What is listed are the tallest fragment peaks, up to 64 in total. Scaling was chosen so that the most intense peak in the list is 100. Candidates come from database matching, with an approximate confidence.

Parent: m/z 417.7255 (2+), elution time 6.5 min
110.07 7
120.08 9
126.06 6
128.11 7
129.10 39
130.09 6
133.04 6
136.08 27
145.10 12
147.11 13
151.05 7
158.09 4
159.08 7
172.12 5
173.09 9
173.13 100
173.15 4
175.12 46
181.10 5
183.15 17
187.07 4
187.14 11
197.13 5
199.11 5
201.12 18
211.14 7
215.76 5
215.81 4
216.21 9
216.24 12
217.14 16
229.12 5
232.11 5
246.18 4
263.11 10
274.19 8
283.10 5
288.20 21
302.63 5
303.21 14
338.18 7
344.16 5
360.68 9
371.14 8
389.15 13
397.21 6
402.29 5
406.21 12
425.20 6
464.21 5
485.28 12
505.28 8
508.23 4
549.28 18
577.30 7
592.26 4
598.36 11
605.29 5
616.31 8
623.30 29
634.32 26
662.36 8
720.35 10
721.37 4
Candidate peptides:
* TVEVC(+57.02)VK | near certain
Modifications: carbamidomethylation on C5
Elemental formula: C35H63N9O12S
Theoretical neutral mass: 833.4317 Da
Precursor mass error: +5.7 ppm
Share of listed intensity explained: 35%
Backbone bonds with an ion: 5 of 6
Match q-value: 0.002
Organism: Brachypodium distachyon
Precursor neutral mass: 833.436 Da
Order taken from the database: T1-V2
Matched peaks: {"y1-H2O": 129.10, "y1-NH3": 130.09, "imm. C(cam)": 133.04, "y1": 147.11, "a2": 173.13, "b2": 201.12, "y2": 246.18, "int EVC(+57.02)-H2O": 371.14, "int EVC(+57.02)": 389.15, "y3": 406.21, "y4": 505.28, "y5-H2O": 616.31, "y5": 634.32}

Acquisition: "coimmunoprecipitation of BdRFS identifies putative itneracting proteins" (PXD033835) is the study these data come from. The sample was obtained from Brachypodium distachyon. Experimental condition: material: leaf; health: healthy; extract: co-immunoprecipitation eluate, in-gel trypsin digest. The peptides result from digestion with trypsin. MS/MS on Q Exactive HF, fragmentation by HCD.